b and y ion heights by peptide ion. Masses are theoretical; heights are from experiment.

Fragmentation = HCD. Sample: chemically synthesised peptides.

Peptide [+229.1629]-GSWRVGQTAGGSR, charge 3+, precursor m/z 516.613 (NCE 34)
```
832.427=283 "y9"
733.359=478 "y8"
687.360=826 "b12++"
676.337=174 "y7"
643.844=717 "b11++"
631.323=65 "y12++"
615.333=391 "b10++"
587.807=130 "y11++"
586.822=326 "b9++"
560.303=304 "b3"
551.304=348 "b8++"
548.279=783 "y6"
500.780=283 "b7++"
494.768=43 "y10++"
447.231=652 "y5"
436.751=109 "b6++"
376.194=522 "y4"
374.224=261 "b2"
358.706=848 "b4++"
338.672=43 "y7++"
319.172=87 "y3"
287.192=109 "b1"
274.643=43 "y6++"
262.151=65 "y2"
224.119=43 "y5++"
175.119=1000 "y1"
```

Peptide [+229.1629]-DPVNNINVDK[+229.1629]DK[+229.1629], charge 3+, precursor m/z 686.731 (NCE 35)
```
1210.627=160 "b9"
1176.699=120 "y6"
1062.656=30 "y5"
996.531=80 "b7"
963.588=120 "y4"
882.488=80 "b6"
857.499=1000 "y11++"
848.561=70 "y3"
841.959=310 "b11++"
808.972=30 "y10++"
784.446=70 "b10++"
769.404=210 "b5"
759.438=150 "y9++"
702.417=100 "y8++"
655.361=140 "b4"
645.395=70 "y7++"
588.853=130 "y6++"
541.318=110 "b3"
531.832=80 "y5++"
491.303=90 "y2"
482.297=80 "y4++"
442.250=70 "b2"
424.784=750 "y3++"
376.276=370 "y1"
345.197=870 "b1"
```

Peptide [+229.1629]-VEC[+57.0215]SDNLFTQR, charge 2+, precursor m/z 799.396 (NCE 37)
```
1295.614=30 "b9"
1269.553=230 "y10"
1194.566=100 "b8"
1140.510=210 "y9"
1047.498=330 "b7"
980.480=170 "y8"
934.414=810 "b6"
893.448=60 "y7"
820.371=670 "b5"
778.421=820 "y6"
705.344=110 "b4"
664.378=100 "y5"
618.312=230 "b3"
551.294=110 "y4"
458.281=380 "b2"
404.225=140 "y3"
329.239=450 "b1"
303.178=130 "y2"
175.119=1000 "y1"
```

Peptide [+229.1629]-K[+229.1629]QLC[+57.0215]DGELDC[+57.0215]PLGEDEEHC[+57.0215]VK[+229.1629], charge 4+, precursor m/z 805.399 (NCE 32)
```
1677.834=20 "b10"
1541.747=30 "y11"
1517.803=50 "b9"
1444.694=20 "y10"
1402.776=20 "b8"
1331.610=110 "y9"
1289.692=30 "b7"
1274.588=30 "y8"
1224.077=190 "b17++"
1196.009=20 "y18++"
1159.556=120 "b16++"
1145.546=100 "y7"
1115.993=20 "y17++"
1103.628=70 "b5"
1095.035=190 "b15++"
1058.480=130 "y16++"
1037.521=110 "b14++"
1030.519=60 "y6"
1029.969=10 "y15++"
973.000=90 "b13++"
965.448=60 "y14++"
948.440=50 "b20+++"
944.489=240 "b12++"
915.417=100 "b19+++"
908.906=90 "y13++"
901.476=110 "y5"
887.947=60 "b11++"
862.073=180 "b18+++"
851.392=260 "y12++"
839.421=830 "b10++"
828.571=20 "b3"
772.434=370 "y4"
771.377=340 "y11++"
759.405=1000 "b9++"
722.851=50 "y10++"
715.487=20 "b2"
701.892=270 "b8++"
666.309=230 "y9++"
645.350=560 "b7++"
637.798=50 "y8++"
635.375=780 "y3"
587.428=40 "b1"
580.829=80 "b6++"
573.277=180 "y7++"
567.931=10 "y12+++"
552.318=750 "b5++"
515.763=180 "y6++"
514.587=10 "y11+++"
494.804=100 "b4++"
475.344=420 "y2"
451.242=120 "y5++"
414.789=110 "b3++"
386.720=530 "y4++"
376.276=430 "y1"
358.247=80 "b2++"
318.191=10 "y3++"
294.218=40 "b1++"
```

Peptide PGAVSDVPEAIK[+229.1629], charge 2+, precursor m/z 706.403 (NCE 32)
```
1186.688=20 "y9"
1087.620=110 "y8"
1000.588=60 "y7"
885.561=100 "y6"
786.492=1000 "y5"
689.440=50 "y4"
626.314=150 "b7"
593.848=30 "y9++"
560.397=80 "y3"
527.246=270 "b6"
489.360=50 "y2"
412.219=30 "b5"
376.276=240 "y1"
325.187=150 "b4"
226.119=160 "b3"
155.081=40 "b2"
```

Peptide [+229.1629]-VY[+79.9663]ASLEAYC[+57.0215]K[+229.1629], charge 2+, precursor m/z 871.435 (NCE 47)
```
1043.501=40 "b7"
972.464=170 "b6"
899.449=60 "y5"
843.422=120 "b5"
770.407=180 "y4"
730.337=240 "b4"
699.370=160 "y3"
643.305=210 "b3"
572.268=480 "b2"
536.306=370 "y2"
376.276=510 "y1"
329.239=1000 "b1"
```

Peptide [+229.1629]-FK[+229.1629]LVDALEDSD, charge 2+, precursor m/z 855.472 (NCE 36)
```
1333.705=30 "y10"
1245.797=20 "b7"
1132.713=50 "b6"
1061.676=90 "b5"
946.649=20 "b4"
847.581=20 "b3"
788.953=30 "b10++"
745.437=340 "b9++"
734.497=40 "b2"
687.924=170 "b8++"
623.402=210 "b7++"
566.860=420 "b6++"
531.342=1000 "b5++"
377.239=40 "b1"
336.104=10 "y3"
221.077=70 "y2"
134.045=20 "y1"
```

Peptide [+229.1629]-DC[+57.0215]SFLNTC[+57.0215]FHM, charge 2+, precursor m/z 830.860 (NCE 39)
```
1374.602=30 "b9"
1227.534=80 "b8"
1067.503=120 "b7"
966.455=360 "b6"
852.412=570 "b5"
809.307=20 "y6"
756.334=20 "b10++"
739.328=1000 "b4"
695.264=20 "y5"
594.216=50 "y4"
592.260=530 "b3"
505.228=180 "b2"
434.186=60 "y3"
345.197=290 "b1"
287.117=840 "y2"
```